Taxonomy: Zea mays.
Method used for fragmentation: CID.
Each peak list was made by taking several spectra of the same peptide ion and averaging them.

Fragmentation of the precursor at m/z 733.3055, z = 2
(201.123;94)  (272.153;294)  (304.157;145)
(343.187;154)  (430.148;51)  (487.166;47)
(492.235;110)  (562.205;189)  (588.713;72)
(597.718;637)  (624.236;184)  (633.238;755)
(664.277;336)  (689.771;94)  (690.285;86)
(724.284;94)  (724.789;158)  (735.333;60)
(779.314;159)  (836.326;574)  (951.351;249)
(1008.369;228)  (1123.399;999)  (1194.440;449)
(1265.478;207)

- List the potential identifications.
  1. SLAAN(deam)GDGDGDSTER [very high, 99%]

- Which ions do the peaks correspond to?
  y2 at 304.157, y4 at 492.235, y6 at 664.277, y7 at 779.314, y8 at 836.326, y9 at 951.351, y10 at 1008.369, y11 at 1123.399, y11 2+ at 562.205, y12 at 1194.440, y12 2+ at 597.718, y13 at 1265.478, y13 2+ at 633.238, y14 2+ at 689.771, b2 at 201.123, b3 at 272.153, b4 at 343.187, y12-H2O 2+ at 588.713, y13-H2O 2+ at 624.236, parent-H2O 2+ at 724.284, parent-NH3 2+ at 724.789